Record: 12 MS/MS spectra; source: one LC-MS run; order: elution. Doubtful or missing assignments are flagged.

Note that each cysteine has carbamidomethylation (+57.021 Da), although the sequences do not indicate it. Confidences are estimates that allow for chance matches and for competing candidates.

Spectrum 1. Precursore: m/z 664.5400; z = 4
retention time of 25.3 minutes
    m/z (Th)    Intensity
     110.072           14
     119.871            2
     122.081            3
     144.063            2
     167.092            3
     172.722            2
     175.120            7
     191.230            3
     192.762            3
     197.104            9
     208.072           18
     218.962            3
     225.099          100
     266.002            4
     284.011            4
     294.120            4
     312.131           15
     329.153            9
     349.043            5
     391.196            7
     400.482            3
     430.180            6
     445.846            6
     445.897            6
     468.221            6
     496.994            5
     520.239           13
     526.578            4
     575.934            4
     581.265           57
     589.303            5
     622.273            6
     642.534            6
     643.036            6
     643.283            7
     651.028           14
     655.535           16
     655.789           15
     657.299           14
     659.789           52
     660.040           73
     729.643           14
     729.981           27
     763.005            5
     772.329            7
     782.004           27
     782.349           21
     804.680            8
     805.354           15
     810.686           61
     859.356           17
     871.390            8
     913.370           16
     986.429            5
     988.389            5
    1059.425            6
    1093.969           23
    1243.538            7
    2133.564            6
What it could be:
1. SHSGVSENDSRPASPSAESDHESER via the M+1 peak 0.65
2. SHSGVSEN[+0.9840]DSRPASPSAESDHESER 0.25
Labelled peaks for the leading candidate: 175.120 -> y1, 391.196 -> y3, 520.239 -> y4, 657.299 -> y5, 329.153 -> y5²⁺, 772.329 -> y6, 859.356 -> y7, 430.180 -> y7²⁺, 622.273 -> y11²⁺, 871.390 -> y16²⁺, 581.265 -> y16³⁺, 1093.969 -> y20²⁺, 729.643 -> y20³⁺, 810.686 -> y23³⁺, 642.534 -> y24⁴⁺, 225.099 -> b2, 312.131 -> b3, 468.221 -> b5, 913.370 -> b9, 294.120 -> b3-H2O, 197.104 -> a2, 659.789 -> precursor-H2O⁴⁺, 660.040 -> precursor-NH3⁴⁺, 110.072 -> H immonium, 729.981 -> y20³⁺+i

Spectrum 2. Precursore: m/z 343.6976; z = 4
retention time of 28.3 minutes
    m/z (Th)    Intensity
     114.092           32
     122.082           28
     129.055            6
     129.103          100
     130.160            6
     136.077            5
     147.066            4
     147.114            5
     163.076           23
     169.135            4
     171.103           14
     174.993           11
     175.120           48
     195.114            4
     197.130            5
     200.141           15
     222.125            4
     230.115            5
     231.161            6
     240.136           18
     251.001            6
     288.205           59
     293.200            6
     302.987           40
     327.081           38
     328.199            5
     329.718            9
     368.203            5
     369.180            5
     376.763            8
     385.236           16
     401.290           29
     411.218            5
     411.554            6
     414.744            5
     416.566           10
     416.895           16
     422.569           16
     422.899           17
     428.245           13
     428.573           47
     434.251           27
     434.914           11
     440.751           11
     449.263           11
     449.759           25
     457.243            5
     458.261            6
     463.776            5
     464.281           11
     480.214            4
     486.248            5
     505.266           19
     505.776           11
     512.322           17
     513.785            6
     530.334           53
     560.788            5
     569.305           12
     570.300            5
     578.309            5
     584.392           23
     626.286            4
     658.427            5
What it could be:
1. AKQEQEKELLR 0.99
Mods: none
Mass error: +6.9 ppm
Explained intensity: 34%
Cleavages seen: 9 of 10
Order taken from the database: Q5-E6
Labelled peaks: 175.120 -> y1, 288.205 -> y2, 401.290 -> y3, 530.334 -> y4, 658.427 -> y5, 329.718 -> y5²⁺, 434.251 -> y10³⁺, 200.141 -> b2, 328.199 -> b3, 457.243 -> b4, 486.248 -> b8²⁺, 512.322 -> y4-H2O, 385.236 -> y6-H2O²⁺, 449.263 -> y7-H2O²⁺, 449.759 -> y7-NH3²⁺, 513.785 -> y8-H2O²⁺, 578.309 -> y9-NH3²⁺

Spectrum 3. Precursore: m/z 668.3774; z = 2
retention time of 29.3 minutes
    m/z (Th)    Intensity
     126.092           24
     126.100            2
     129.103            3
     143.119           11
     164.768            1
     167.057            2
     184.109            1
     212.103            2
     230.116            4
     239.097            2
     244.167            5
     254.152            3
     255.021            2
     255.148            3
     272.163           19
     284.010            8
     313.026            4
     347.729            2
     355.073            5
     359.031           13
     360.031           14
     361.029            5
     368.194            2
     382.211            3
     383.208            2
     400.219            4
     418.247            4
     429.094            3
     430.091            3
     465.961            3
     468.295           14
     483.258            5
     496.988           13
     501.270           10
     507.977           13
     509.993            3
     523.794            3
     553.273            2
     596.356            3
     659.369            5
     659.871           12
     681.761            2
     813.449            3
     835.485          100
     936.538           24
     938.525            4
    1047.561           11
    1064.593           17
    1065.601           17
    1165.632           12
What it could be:
1. [+42.0106]-KTQTPAAQPVPR 0.90
2. K[+42.0106]TQTPAAQPVPR 0.05
Mods: acetylation on the N-terminus
Mass error: +7.2 ppm
Explained intensity: 68%
Cleavages seen: 8 of 11
Order taken from the database: P5-A7, P11-R12
Labelled peaks for the leading candidate: 468.295 -> y4, 596.356 -> y5, 835.485 -> y8, 418.247 -> y8²⁺, 936.538 -> y9, 1165.632 -> y11, 272.163 -> b2, 400.219 -> b3, 501.270 -> b4, 483.258 -> b9²⁺, 1064.593 -> b10, 255.148 -> y2-NH3, 254.152 -> b2-H2O, 382.211 -> b3-H2O, 1047.561 -> b10-NH3, 523.794 -> b10-H2O²⁺, 143.119 -> a1, 244.167 -> a2, 659.369 -> precursor-H2O²⁺, 659.871 -> precursor-NH3²⁺, 212.103 -> int TQ-H2O, 230.116 -> int TQ, 368.194 -> int PAAQ, 1065.601 -> b10+i

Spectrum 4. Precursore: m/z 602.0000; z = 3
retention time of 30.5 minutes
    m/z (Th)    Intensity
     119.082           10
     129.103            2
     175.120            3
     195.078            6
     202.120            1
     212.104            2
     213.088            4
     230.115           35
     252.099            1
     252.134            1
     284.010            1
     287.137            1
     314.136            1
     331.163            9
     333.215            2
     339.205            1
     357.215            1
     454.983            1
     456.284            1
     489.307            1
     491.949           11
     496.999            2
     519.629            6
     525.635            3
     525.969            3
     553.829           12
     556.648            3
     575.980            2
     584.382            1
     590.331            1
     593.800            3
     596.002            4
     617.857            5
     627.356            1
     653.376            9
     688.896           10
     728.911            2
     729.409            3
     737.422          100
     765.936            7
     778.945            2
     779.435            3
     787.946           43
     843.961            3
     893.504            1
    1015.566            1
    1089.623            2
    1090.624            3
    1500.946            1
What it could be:
1. TQTPAAQPVPRPVSQAR 0.90
Mods: none
Mass error: +1.7 ppm
Explained intensity: 81%
Cleavages seen: 7 of 16
Order taken from the database: T1-Q2, P8-A16
Labelled peaks: 175.120 -> y1, 553.829 -> y10²⁺, 617.857 -> y11²⁺, 653.376 -> y12²⁺, 688.896 -> y13²⁺, 737.422 -> y14²⁺, 491.949 -> y14³⁺, 787.946 -> y15²⁺, 525.635 -> y15³⁺, 230.115 -> b2, 331.163 -> b3, 893.504 -> y8-NH3, 1089.623 -> y10-NH3, 728.911 -> y14-NH3²⁺, 778.945 -> y15-H2O²⁺, 779.435 -> y15-NH3²⁺, 212.104 -> b2-H2O, 213.088 -> b2-NH3, 314.136 -> b3-NH3, 202.120 -> a2, 596.002 -> precursor-H2O³⁺, 287.137 -> int SQA, 525.969 -> y15³⁺+i, 729.409 -> y14-NH3²⁺+i

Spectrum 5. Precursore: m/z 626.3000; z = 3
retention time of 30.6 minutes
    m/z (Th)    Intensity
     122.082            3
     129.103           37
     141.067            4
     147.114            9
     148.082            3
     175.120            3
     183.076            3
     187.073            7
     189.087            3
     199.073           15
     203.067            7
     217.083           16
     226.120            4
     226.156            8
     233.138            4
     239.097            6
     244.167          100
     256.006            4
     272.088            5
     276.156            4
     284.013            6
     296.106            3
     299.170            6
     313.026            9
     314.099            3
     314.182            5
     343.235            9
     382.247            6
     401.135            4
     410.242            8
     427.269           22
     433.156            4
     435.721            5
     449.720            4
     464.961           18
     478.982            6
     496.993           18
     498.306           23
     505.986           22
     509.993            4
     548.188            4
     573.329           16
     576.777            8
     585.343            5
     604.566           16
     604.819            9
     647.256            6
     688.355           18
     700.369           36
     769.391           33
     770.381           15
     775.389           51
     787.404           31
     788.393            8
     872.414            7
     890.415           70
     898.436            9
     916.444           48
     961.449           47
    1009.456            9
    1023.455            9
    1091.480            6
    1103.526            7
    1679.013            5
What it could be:
1. KNAIASDSEADSDTEVPK 0.99
Mods: none
Mass error: +4.5 ppm
Explained intensity: 74%
Cleavages seen: 14 of 17
Order taken from the database: K1-A3, T14-E15
Labelled peaks: 147.114 -> y1, 244.167 -> y2, 343.235 -> y3, 573.329 -> y5, 688.355 -> y6, 775.389 -> y7, 890.415 -> y8, 961.449 -> y9, 314.182 -> b3, 427.269 -> b4, 498.306 -> b5, 585.343 -> b6, 700.369 -> b7, 787.404 -> b8, 916.444 -> b9, 129.103 -> y1-H2O, 226.156 -> y2-H2O, 872.414 -> y8-H2O, 226.120 -> b2-NH3, 410.242 -> b4-NH3, 769.391 -> b8-H2O, 770.381 -> b8-NH3, 898.436 -> b9-H2O, 449.720 -> b9-H2O²⁺, 187.073 -> int AD, 189.087 -> int SE-CO, 199.073 -> int SE-H2O, 203.067 -> int SD, 217.083 -> int SE, 299.170 -> int NAI, 433.156 -> int SDTE

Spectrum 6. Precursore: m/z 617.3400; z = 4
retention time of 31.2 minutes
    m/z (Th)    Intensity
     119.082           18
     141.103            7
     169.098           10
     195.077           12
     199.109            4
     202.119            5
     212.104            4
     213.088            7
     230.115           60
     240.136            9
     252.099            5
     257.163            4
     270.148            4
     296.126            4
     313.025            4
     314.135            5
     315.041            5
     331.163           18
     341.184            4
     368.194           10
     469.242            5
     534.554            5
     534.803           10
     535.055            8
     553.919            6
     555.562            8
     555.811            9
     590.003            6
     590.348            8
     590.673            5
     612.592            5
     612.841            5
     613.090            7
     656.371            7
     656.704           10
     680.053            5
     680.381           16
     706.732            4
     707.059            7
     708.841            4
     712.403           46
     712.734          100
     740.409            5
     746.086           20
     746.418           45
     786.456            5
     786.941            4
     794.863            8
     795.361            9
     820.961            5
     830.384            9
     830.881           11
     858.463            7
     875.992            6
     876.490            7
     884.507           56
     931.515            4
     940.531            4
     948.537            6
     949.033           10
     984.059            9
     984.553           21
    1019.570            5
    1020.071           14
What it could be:
1. TQTPAAQ[+0.9840]PVPRPVSQARPPPNQK 0.90
Mods: deamidation on Q7
Mass error: +6.9 ppm
Explained intensity: 63%
Cleavages seen: 8 of 22
Order taken from the database: T1-Q2, P8-V9, P10-R17, P18-K23
Labelled peaks: 680.381 -> y6, 786.456 -> y14²⁺, 884.507 -> y16²⁺, 590.003 -> y16³⁺, 949.033 -> y17²⁺, 984.553 -> y18²⁺, 656.704 -> y18³⁺, 1020.071 -> y19²⁺, 712.734 -> y20³⁺, 534.803 -> y20⁴⁺, 746.418 -> y21³⁺, 230.115 -> b2, 331.163 -> b3, 257.163 -> y2-H2O, 469.242 -> y4-NH3, 875.992 -> y16-NH3²⁺, 940.531 -> y17-NH3²⁺, 212.104 -> b2-H2O, 213.088 -> b2-NH3, 314.135 -> b3-NH3, 202.119 -> a2, 612.841 -> precursor-H2O⁴⁺, 613.090 -> precursor-NH3⁴⁺, 141.103 -> int PA-CO, 169.098 -> int PA, 199.109 -> int TP, 240.136 -> int PAA, 270.148 -> int TPA, 341.184 -> int TPAA, 535.055 -> y20⁴⁺+i, 876.490 -> y16-NH3²⁺+i

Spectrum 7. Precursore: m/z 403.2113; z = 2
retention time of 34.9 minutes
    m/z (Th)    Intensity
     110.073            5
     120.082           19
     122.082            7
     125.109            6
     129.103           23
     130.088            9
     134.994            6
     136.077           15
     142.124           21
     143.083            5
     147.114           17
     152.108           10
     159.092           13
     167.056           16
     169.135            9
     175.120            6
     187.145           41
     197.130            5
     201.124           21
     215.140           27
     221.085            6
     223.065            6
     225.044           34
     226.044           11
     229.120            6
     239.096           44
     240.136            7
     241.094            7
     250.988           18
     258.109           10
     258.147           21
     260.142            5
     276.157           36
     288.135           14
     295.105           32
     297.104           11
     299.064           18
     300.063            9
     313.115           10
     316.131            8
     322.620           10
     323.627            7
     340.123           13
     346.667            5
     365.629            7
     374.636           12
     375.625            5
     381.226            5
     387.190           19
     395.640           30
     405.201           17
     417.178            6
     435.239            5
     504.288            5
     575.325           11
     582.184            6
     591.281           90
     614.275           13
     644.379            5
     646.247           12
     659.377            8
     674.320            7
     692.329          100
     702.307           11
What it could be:
1. LTWEEK 0.95
Mods: none
Mass error: +7.8 ppm
Explained intensity: 46%
Cleavages seen: 5 of 5
Order taken from the database: none
Labelled peaks: 147.114 -> y1, 276.157 -> y2, 405.201 -> y3, 591.281 -> y4, 692.329 -> y5, 346.667 -> y5²⁺, 215.140 -> b2, 129.103 -> y1-H2O, 130.088 -> y1-NH3, 258.147 -> y2-H2O, 387.190 -> y3-H2O, 674.320 -> y5-H2O, 197.130 -> b2-H2O, 187.145 -> a2, 260.142 -> int TW-CO, 288.135 -> int TW, 316.131 -> int WE, 417.178 -> int TWE, 159.092 -> W immonium

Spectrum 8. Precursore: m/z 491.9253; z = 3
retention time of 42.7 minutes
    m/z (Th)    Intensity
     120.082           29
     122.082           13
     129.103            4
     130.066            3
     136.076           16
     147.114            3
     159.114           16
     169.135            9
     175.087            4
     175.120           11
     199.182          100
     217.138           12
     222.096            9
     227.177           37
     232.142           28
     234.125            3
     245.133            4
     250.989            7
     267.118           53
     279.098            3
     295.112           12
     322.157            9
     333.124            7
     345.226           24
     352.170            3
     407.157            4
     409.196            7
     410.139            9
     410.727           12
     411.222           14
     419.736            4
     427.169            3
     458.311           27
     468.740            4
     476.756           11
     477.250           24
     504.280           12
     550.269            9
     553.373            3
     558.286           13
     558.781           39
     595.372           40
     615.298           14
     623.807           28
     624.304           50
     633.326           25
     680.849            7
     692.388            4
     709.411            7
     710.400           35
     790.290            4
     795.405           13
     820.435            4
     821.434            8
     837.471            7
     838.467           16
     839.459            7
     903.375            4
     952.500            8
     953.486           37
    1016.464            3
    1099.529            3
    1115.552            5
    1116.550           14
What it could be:
1. IIMYDQN[+0.9840]HLLGR 0.80
2. IIMYDQ[+0.9840]NHLLGR 0.20
Labelled peaks for the leading candidate: 175.120 -> y1, 232.142 -> y2, 345.226 -> y3, 458.311 -> y4, 595.372 -> y5, 710.400 -> y6, 838.467 -> y7, 419.736 -> y7²⁺, 953.486 -> y8, 477.250 -> y8²⁺, 1116.550 -> y9, 558.781 -> y9²⁺, 624.304 -> y10²⁺, 680.849 -> y11²⁺, 227.177 -> b2, 1016.464 -> b8, 821.434 -> y7-NH3, 411.222 -> y7-NH3²⁺, 468.740 -> y8-NH3²⁺, 1099.529 -> y9-NH3, 550.269 -> y9-NH3²⁺, 615.298 -> y10-H2O²⁺, 199.182 -> a2, 217.138 -> int IM-CO, 245.133 -> int IM, 267.118 -> int MY-CO, 279.098 -> int YD, 295.112 -> int MY, 407.157 -> int YDQ, 410.139 -> int MYD, 136.076 -> Y immonium

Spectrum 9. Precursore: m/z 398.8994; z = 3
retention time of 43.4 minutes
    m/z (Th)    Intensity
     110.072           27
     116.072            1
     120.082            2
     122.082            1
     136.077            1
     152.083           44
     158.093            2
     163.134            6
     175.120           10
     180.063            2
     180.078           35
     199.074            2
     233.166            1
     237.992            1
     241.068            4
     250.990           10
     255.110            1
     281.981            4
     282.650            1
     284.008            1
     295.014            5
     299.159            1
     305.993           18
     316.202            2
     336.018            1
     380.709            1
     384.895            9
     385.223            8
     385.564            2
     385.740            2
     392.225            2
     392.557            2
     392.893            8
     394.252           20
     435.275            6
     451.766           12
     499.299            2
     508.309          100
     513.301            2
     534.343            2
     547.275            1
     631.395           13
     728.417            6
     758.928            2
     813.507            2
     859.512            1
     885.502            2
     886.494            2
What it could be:
1. [+42.0106]-HLDRPVFLR 0.99
Mods: acetylation on the N-terminus
Mass error: +7.9 ppm
Explained intensity: 76%
Cleavages seen: 7 of 8
Order taken from the database: F7-L8
Labelled peaks: 175.120 -> y1, 435.275 -> y3, 534.343 -> y4, 631.395 -> y5, 316.202 -> y5²⁺, 394.252 -> y6²⁺, 451.766 -> y7²⁺, 508.309 -> y8²⁺, 180.078 -> b1, 282.650 -> b4²⁺, 380.709 -> b6²⁺, 158.093 -> y1-NH3, 385.740 -> y6-NH3²⁺, 885.502 -> y7-NH3, 499.299 -> y8-H2O²⁺, 152.083 -> a1, 392.893 -> precursor-H2O³⁺, 385.223 -> int LDR, 110.072 -> H immonium, 120.082 -> F immonium

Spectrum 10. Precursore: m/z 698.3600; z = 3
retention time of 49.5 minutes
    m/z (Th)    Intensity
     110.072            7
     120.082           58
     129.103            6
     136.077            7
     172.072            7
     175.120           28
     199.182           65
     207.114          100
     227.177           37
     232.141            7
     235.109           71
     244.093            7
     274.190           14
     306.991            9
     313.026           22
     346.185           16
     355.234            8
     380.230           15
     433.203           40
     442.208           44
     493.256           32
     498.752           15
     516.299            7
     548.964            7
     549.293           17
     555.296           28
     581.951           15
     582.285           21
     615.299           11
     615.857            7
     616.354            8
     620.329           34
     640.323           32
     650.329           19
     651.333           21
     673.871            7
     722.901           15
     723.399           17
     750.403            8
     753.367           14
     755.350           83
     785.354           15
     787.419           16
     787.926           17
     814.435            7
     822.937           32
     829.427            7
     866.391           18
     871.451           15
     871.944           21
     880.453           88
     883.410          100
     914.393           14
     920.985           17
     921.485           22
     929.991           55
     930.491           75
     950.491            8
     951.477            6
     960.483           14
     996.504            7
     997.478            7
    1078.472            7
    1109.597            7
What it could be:
1. SFVDAEVDVTRDIVSRER 0.90
Mods: none
Mass error: +1.6 ppm
Explained intensity: 46%
Cleavages seen: 8 of 17
Order taken from the database: S1-F2, V7-D8, V9-D12, I13-E17
Labelled peaks: 175.120 -> y1, 380.230 -> y6²⁺, 615.857 -> y10²⁺, 722.901 -> y12²⁺, 787.419 -> y13²⁺, 822.937 -> y14²⁺, 880.453 -> y15²⁺, 929.991 -> y16²⁺, 620.329 -> y16³⁺, 235.109 -> b2, 814.435 -> y14-NH3²⁺, 871.451 -> y15-H2O²⁺, 871.944 -> y15-NH3²⁺, 920.985 -> y16-H2O²⁺, 921.485 -> y16-NH3²⁺, 951.477 -> b17-NH3²⁺, 207.114 -> a2, 120.082 -> F immonium, 616.354 -> y10²⁺+i, 723.399 -> y12²⁺+i, 787.926 -> y13²⁺+i, 930.491 -> y16²⁺+i

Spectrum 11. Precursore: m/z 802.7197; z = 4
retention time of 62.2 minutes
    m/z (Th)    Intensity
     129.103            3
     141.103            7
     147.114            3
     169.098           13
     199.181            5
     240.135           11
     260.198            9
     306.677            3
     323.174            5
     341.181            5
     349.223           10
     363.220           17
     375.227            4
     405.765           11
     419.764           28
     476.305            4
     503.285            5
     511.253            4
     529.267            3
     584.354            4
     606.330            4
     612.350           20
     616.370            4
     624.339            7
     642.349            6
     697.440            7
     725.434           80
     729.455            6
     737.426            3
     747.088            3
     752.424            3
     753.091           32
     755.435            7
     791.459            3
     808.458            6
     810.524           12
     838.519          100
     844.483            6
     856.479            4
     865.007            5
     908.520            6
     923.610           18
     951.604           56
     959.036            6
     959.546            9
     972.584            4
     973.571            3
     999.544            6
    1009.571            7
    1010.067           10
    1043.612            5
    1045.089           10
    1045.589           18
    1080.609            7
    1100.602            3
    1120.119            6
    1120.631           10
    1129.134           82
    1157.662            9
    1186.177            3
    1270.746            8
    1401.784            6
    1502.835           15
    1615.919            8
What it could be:
1. GSRTPIIIIPAATTSLITMLNAKDLLQDLK 0.99
Mods: none
Mass error: +5.8 ppm
Explained intensity: 86%
Cleavages seen: 23 of 29
Order taken from the database: G1-I6
Labelled peaks: 147.114 -> y1, 260.198 -> y2, 375.227 -> y3, 503.285 -> y4, 616.370 -> y5, 729.455 -> y6, 844.483 -> y7, 972.584 -> y8, 1043.612 -> y9, 1157.662 -> y10, 1270.746 -> y11, 1401.784 -> y12, 1502.835 -> y13, 1615.919 -> y14, 808.458 -> y14²⁺, 865.007 -> y15²⁺, 908.520 -> y16²⁺, 1009.571 -> y18²⁺, 1045.089 -> y19²⁺, 1080.609 -> y20²⁺, 1129.134 -> y21²⁺, 753.091 -> y21³⁺, 612.350 -> b6, 306.677 -> b6²⁺, 725.434 -> b7, 363.220 -> b7²⁺, 838.519 -> b8, 419.764 -> b8²⁺, 951.604 -> b9, 476.305 -> b9²⁺, 129.103 -> y1-H2O, 1120.119 -> y21-H2O²⁺, 1120.631 -> y21-NH3²⁺, 584.354 -> a6, 697.440 -> a7, 810.524 -> a8, 923.610 -> a9, 141.103 -> int PA-CO, 169.098 -> int PA, 240.135 -> int PAA, 529.267 -> int PAATTS, 1010.067 -> y18²⁺+i, 1045.589 -> y19²⁺+i

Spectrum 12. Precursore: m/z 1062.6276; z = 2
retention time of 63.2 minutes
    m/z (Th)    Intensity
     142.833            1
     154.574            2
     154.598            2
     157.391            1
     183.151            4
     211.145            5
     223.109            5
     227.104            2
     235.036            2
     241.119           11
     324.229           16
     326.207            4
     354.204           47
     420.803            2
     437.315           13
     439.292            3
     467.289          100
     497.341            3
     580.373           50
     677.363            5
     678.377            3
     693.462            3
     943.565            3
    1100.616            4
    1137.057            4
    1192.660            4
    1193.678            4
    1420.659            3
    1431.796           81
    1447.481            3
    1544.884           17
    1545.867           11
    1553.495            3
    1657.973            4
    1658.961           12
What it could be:
1. [+42.0106]-TPIIIIPAATTSLITMLNAK 0.90
Mods: acetylation on the N-terminus
Mass error: +6.2 ppm
Explained intensity: 85%
Cleavages seen: 7 of 19
Order taken from the database: T1-P2, P7-A9, T10-I14, T15-K20
Labelled peaks: 677.363 -> y6, 1192.660 -> y11, 1431.796 -> y14, 1544.884 -> y15, 1657.973 -> y16, 241.119 -> b2, 354.204 -> b3, 467.289 -> b4, 580.373 -> b5, 693.462 -> b6, 223.109 -> b2-H2O, 326.207 -> a3, 439.292 -> a4, 183.151 -> int PI-CO, 211.145 -> int PI, 324.229 -> int PII, 437.315 -> int PIII

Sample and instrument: Taxonomy: Homo sapiens. Digestion was done with trypsin. Peptides were fragmented with HCD.